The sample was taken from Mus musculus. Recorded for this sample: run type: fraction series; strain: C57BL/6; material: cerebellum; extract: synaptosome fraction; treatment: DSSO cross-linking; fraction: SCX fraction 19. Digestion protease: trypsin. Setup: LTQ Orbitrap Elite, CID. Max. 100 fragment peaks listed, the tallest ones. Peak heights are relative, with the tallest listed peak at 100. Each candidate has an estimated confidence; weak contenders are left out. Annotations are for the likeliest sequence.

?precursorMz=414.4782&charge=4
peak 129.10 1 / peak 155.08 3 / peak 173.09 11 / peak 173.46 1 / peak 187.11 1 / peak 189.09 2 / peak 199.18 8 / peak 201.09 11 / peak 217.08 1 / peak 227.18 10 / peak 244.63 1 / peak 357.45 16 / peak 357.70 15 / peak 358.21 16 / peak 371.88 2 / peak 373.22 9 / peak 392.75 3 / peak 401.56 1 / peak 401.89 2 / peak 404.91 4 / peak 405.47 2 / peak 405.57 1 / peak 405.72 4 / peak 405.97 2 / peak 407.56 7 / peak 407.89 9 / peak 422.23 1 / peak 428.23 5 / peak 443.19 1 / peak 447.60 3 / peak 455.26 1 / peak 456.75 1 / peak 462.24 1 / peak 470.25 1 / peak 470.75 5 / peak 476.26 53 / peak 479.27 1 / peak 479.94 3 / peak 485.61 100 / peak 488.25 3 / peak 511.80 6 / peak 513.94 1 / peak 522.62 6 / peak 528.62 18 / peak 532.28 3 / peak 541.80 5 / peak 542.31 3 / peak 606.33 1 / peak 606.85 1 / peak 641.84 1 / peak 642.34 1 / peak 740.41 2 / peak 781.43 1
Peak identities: 373.22 = y3 +PTR, 187.11 = y3^2, 488.25 = y4 +D, 244.63 = y4^2, 358.21 = y6^2 +VK, 479.27 = y8^2 +LE, 371.88 = y9^3 +R, 404.91 = y10^3 +V, 447.60 = y11^3 +Q, 485.61 = y12^3 +N, 528.62 = y13^3 +E, 201.09 = b2 +AE, 443.19 = b4 +NQ, 470.75 = b8^2, 641.84 = b11^2 +VKD, 428.23 = b11^3, 462.24 = b8-NH3^2, 173.09 = a2
Putative peptide: AENQVRLEVKDPTR - 99%
Modified residues: none | Theoretical neutral mass: 1653.8798 Da | Mass error: +2.3 ppm | Intensity explained: 52% | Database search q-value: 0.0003 | Source protein: Neurofascin (Nfasc, Q810U3) | Species: Mus musculus